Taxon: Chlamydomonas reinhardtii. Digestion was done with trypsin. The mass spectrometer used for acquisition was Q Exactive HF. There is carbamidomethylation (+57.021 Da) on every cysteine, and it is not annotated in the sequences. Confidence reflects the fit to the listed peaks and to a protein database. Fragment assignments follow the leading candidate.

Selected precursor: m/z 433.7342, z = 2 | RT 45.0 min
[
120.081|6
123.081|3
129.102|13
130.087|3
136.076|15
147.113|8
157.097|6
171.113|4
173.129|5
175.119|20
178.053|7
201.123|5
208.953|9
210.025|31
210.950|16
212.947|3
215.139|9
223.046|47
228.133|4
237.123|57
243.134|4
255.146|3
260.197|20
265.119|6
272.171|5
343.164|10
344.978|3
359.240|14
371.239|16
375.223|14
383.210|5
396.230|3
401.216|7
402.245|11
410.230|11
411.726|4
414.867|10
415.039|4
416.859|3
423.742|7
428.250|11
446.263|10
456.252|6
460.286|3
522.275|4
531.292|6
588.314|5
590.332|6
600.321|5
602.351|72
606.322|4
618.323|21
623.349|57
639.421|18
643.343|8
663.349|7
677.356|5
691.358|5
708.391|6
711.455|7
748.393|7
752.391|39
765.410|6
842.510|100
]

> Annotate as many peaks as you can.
[(147.113, "y1"), (260.197, "y2"), (375.223, "y3"), (446.263, "y4"), (602.351, "y6"), (765.410, "y7"), (383.210, "y7++"), (265.119, "b2"), (129.102, "y1-H2O"), (130.087, "y1-NH3"), (428.250, "y4-H2O"), (748.393, "y7-NH3"), (237.123, "a2"), (228.133, "int GVA"), (343.164, "int GVAD"), (136.076, "imm. Y")]

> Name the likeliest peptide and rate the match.
TYGVADLK
Confidence: high, 99%

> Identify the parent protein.
Uncharacterized protein (CHLRE_16g659350v5, A8J8L3), residues 7 to 14.

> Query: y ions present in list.
y1, y2, y3, y4, y6 and y7.

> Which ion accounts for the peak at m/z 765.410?
Ion y7 is the peak at m/z 765.410: the last 7 residues (YGVADLK), charge 1+.

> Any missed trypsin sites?
The peptide contains none.